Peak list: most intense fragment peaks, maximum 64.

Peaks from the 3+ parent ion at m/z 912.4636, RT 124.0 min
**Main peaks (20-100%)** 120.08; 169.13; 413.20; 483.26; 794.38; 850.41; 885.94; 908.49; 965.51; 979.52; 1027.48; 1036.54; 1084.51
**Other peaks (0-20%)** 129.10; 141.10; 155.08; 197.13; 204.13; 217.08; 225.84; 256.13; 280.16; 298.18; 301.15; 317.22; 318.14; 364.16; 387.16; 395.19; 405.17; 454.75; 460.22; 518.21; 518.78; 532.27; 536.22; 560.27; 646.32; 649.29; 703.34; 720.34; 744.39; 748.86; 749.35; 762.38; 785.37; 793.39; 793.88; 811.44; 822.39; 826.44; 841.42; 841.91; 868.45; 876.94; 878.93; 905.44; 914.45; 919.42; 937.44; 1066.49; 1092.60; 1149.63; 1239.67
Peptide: K[Carbamidomethyl]DPSAFFSFPVTDFIAPGYSMIIK
Estimated confidence: less likely, 20%
Lower-ranked matches: KD[Carbamidomethyl]PSAFFSFPVTDFIAPGYSMIIK, less likely, 15%
Neutral mass: 2734.369 Da
Peaks accounted for (top candidate): 811.44 y7, 908.49 y8, 454.75 y8^2, 979.52 y9, 1092.60 y10, 1239.67 y11, 826.44 y15^2, 301.15 b2, 703.34 b6, 850.41 b7, 937.44 b8, 1084.51 b9, 748.86 b13^2, 822.39 b14^2, 878.93 b15^2, 914.45 b16^2, 129.10 y1-H2O, 919.42 b8-H2O, 460.22 b8-H2O^2, 1066.49 b9-H2O, 905.44 b16-H2O^2, 155.08 int(PG), 169.13 int(PV-CO), 197.13 int(PV), 256.13 int(PSA), 280.16 int(PVT-H2O), 298.18 int(PVT), 318.14 int(PGY), 405.17 int(PGYS), 413.20 int(PVTD), 536.22 int(PGYSM), 560.27 int(PVTDF), 120.08 immonium F, 749.35 b13^2 13C

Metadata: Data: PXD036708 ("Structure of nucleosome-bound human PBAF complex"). Species sampled: Homo sapiens. Sample details: strain: Expi293F; material: purified recombinant PBAF complex bound to acetylated nucleosome; treatment: DSS cross-linking with ADP-BeF3. Enzyme used for proteolysis: trypsin. The measurements used Q Exactive as the mass spectrometer and HCD for fragmentation.